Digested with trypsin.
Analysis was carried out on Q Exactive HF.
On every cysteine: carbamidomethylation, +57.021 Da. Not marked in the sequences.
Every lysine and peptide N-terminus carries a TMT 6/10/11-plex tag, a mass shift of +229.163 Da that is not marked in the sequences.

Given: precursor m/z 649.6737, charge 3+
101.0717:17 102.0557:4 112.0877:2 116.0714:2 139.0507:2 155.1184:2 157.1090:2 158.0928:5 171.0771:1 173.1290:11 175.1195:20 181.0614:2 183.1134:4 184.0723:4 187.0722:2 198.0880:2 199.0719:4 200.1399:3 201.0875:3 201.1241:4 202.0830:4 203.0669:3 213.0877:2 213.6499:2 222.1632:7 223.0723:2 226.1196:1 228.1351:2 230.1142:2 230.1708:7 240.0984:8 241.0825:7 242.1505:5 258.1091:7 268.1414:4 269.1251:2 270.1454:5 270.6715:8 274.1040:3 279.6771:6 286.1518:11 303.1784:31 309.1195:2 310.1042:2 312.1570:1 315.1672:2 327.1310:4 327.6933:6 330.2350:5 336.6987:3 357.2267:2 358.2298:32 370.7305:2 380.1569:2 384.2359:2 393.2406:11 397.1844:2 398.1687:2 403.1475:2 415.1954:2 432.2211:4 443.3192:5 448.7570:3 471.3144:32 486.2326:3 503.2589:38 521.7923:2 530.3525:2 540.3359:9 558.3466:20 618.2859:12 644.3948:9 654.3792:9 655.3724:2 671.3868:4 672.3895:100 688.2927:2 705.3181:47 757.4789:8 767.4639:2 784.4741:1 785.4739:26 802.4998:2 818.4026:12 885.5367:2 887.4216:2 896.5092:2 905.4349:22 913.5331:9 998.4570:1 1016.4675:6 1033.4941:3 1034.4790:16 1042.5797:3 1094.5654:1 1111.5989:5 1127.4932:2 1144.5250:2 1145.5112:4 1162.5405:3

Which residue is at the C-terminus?
Arginine, written R.

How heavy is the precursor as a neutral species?
1945.999 Da, calculated as (m/z − 1.00728) × 3.

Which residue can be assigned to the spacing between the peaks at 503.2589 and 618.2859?
Observed 115.0270, residue mass 115.0269, matched to aspartate (D).

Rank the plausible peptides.
QISNLQQ[Deamidated]SISDAEQR - 99%

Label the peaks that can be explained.
175.1195 [y1 +R]; 303.1784 [y2 +Q]; 432.2211 [y3 +E]; 503.2589 [y4 +A]; 618.2859 [y5 +D]; 705.3181 [y6 +S]; 818.4026 [y7 +I]; 905.4349 [y8 +S]; 1034.4790 [y9 +Q[Deamidated]]; 1162.5405 [y10 +Q]; 358.2298 [b1 +Q]; 471.3144 [b2 +I]; 558.3466 [b3 +S]; 672.3895 [b4 +N]; 785.4739 [b5 +L]; 913.5331 [b6 +Q]; 1042.5797 [b7 +Q[Deamidated]]; 157.1090 [y1-H2O]; 158.0928 [y1-NH3]; 286.1518 [y2-NH3]; 415.1954 [y3-NH3]; 486.2326 [y4-NH3]; 688.2927 [y6-NH3]; 887.4216 [y8-H2O]; 1016.4675 [y9-H2O]; 1144.5250 [y10-H2O]; 1145.5112 [y10-NH3]; 540.3359 [b3-H2O]; 654.3792 [b4-H2O]; 767.4639 [b5-H2O]; 896.5092 [b6-NH3]; 1111.5989 [b8-H2O]; 330.2350 [a1]; 443.3192 [a2]; 530.3525 [a3]; 644.3948 [a4]; 757.4789 [a5]; 885.5367 [a6]; 173.1290 [IS-CO internal]; 183.1134 [IS-H2O internal]; 184.0723 [SN-H2O internal]; 187.0722 [DA internal]; 200.1399 [NL-CO internal]; 201.0875 [AE internal]; 201.1241 [IS internal]; 202.0830 [SN internal]; 203.0669 [SD internal]; 228.1351 [NL internal]; 230.1142 [QQ[Deamidated]-CO internal]; 242.1505 [LQ internal]; 258.1091 [QQ[Deamidated] internal]; 274.1040 [SDA internal]; 315.1672 [ISN internal]; 403.1475 [SDAE internal]; 101.0717 [immonium Q]; 102.0557 [immonium E]; 112.0877 [immonium R-NH3]; 230.1708 [tag ion]